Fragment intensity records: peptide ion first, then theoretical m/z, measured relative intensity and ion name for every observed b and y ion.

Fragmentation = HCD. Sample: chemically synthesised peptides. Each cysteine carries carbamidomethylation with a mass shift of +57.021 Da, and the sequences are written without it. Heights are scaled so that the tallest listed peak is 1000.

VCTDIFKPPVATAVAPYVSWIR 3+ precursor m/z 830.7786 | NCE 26
175.119, 25 y1;
260.106, 199 b2;
361.154, 23 b3;
460.753, 261 y7^2;
474.282, 16 y3;
476.181, 61 b4;
496.272, 96 y8^2;
561.314, 64 y4;
579.305, 17 b10^2;
589.265, 91 b5;
614.823, 34 b11^2;
660.383, 59 y5;
665.347, 70 b12^2;
700.866, 130 b13^2;
736.333, 68 b6;
750.400, 43 b14^2;
813.954, 107 y15^2;
823.446, 48 y6;
864.428, 44 b7;
878.001, 21 y16^2;
920.499, 1000 y7;
951.535, 30 y17^2;
991.536, 373 y8;
1065.591, 32 y19^2;
1090.604, 206 y9;
1116.115, 79 y20^2;
1157.602, 31 b10;
1161.641, 57 y10;
1228.639, 31 b11;
1262.689, 30 y11;
1329.687, 18 b12;
1333.726, 18 y12;
1400.724, 33 b13;
1499.793, 20 b14;
1570.830, 36 b15;
1626.900, 34 y15

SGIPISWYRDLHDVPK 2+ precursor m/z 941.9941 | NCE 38
145.061, 19 b2;
147.113, 261 y1;
244.166, 1000 y2;
258.145, 81 b3;
343.234, 96 y3;
355.198, 108 b4;
458.261, 35 y4;
770.881, 29 b13^2;
813.425, 72 y13^2;
1060.557, 24 b9;
1175.584, 187 b10;
1288.668, 28 b11;
1415.707, 30 y11;
1540.754, 361 b13;
1625.844, 69 y13

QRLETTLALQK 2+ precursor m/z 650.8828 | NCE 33
147.113, 413 y1;
275.171, 366 y2;
285.167, 52 b2;
365.198, 47 b6^2;
388.255, 245 y3;
398.251, 13 b3;
421.740, 202 b7^2;
457.259, 293 b8^2;
459.293, 151 y4;
513.801, 41 b9^2;
527.294, 95 b4;
572.377, 27 y5;
577.830, 15 b10^2;
586.854, 15 y10^2;
628.341, 56 b5;
673.424, 24 y6;
729.389, 190 b6;
774.472, 48 y7;
842.473, 321 b7;
903.515, 18 y8;
913.510, 1000 b8;
1016.599, 53 y9;
1026.594, 806 b9;
1154.653, 355 b10

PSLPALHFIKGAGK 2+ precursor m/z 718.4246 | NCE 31
147.113, 197 y1;
185.092, 427 b2;
204.134, 130 y2;
275.171, 30 y3;
298.176, 196 b3;
332.193, 213 y4;
460.288, 135 y5;
466.266, 45 b5;
569.840, 1000 y11^2;
573.372, 101 y6;
579.350, 32 b6;
581.343, 27 b11^2;
626.382, 358 y12^2;
669.898, 105 y13^2;
716.409, 46 b7;
720.440, 215 y7;
857.499, 326 y8;
863.477, 46 b8;
970.583, 121 y9;
976.561, 46 b9;
1041.620, 104 y10;
1138.673, 920 y11

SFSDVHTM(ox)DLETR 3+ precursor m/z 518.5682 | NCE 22
175.119, 2 y1;
235.108, 127 b2;
276.167, 20 y2;
322.140, 6 b3;
405.209, 6 y3;
437.167, 3 b4;
509.735, 41 y8^2;
559.269, 79 y9^2;
616.782, 43 y10^2;
633.320, 3 y5;
660.298, 1000 y11^2;
733.833, 42 y12^2;
780.356, 5 y6;
881.403, 13 y7;
1018.462, 2 y8

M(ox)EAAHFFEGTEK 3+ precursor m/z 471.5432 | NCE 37
147.113, 948 y1;
189.105, 16 y3^2;
217.616, 11 y4^2;
276.155, 446 y2;
277.085, 158 b2;
278.613, 66 b5^2;
348.122, 196 b3;
352.147, 17 b6^2;
355.671, 12 y6^2;
377.203, 296 y3;
419.159, 682 b4;
425.681, 11 b7^2;
434.225, 1000 y4;
497.735, 433 y8^2;
533.254, 75 y9^2;
556.218, 149 b5;
563.267, 761 y5;
568.772, 69 y10^2;
633.293, 25 y11^2;
710.336, 852 y6;
850.355, 17 b7;
857.404, 580 y7;
994.463, 77 y8;
1065.500, 15 y9

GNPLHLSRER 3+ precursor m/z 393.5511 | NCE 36
172.072, 213 b2;
175.119, 526 y1;
269.124, 22 b3;
274.151, 25 y4^2;
304.162, 119 y2;
330.693, 193 y5^2;
399.222, 1000 y6^2;
455.764, 585 y7^2;
504.291, 456 y8^2;
547.295, 146 y4;
660.379, 188 y5;
797.438, 28 y6

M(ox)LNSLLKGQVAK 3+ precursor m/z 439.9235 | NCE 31
147.113, 723 y1;
218.150, 299 y2;
261.127, 131 b2;
315.700, 314 y6^2;
317.218, 124 y3;
372.242, 293 y7^2;
375.170, 57 b3;
428.784, 124 y8^2;
445.277, 64 y4;
462.202, 130 b4;
472.300, 272 y9^2;
502.298, 1000 y5;
529.322, 437 y10^2;
575.286, 23 b5;
585.864, 183 y11^2;
630.393, 584 y6;
688.370, 15 b6;
743.477, 271 y7;
856.561, 52 y8;
943.594, 66 y9;
1001.545, 15 b9

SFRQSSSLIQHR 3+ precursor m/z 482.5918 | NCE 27
175.119, 150 y1;
220.622, 45 y3^2;
277.164, 257 y4^2;
303.653, 21 b5^2;
312.178, 275 y2;
333.706, 137 y5^2;
377.222, 97 y6^2;
390.685, 72 b7^2;
391.209, 22 b3;
440.236, 1000 y3;
447.227, 91 b8^2;
503.769, 14 b9^2;
519.267, 60 b4;
553.320, 886 y4;
606.334, 133 y10^2;
636.328, 20 b11^2;
666.405, 211 y5;
679.868, 41 y11^2;
693.331, 122 b6;
753.437, 204 y6;
780.363, 518 b7;
840.469, 51 y7;
893.448, 639 b8;
1006.532, 90 b9;
1134.590, 43 b10

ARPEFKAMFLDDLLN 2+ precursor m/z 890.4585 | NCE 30
133.061, 150 y1;
228.146, 294 b2;
246.145, 275 y2;
454.241, 107 b4;
539.779, 79 b9^2;
596.321, 127 b10^2;
601.309, 143 b5;
653.834, 402 b11^2;
711.348, 1000 b12^2;
729.404, 262 b6;
767.890, 606 b13^2;
800.441, 180 b7;
931.482, 222 b8;
1078.550, 106 b9;
1191.634, 99 b10;
1306.661, 82 b11;
1421.688, 170 b12

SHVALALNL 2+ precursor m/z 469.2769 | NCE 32
132.102, 168 y1;
198.106, 3 b4^2;
225.098, 247 b2;
246.145, 157 y2;
290.166, 19 b6^2;
324.167, 309 b3;
346.708, 7 b7^2;
359.229, 9 y3;
395.204, 400 b4;
403.730, 3 b8^2;
508.288, 459 b5;
579.325, 1000 b6;
692.409, 163 b7;
806.452, 30 b8

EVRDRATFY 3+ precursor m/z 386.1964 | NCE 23
182.081, 472 y1;
329.150, 18 y2;
364.196, 6 b6^2;
414.720, 179 b7^2;
464.735, 9 y7^2;
488.254, 1000 b8^2;
514.270, 5 y8^2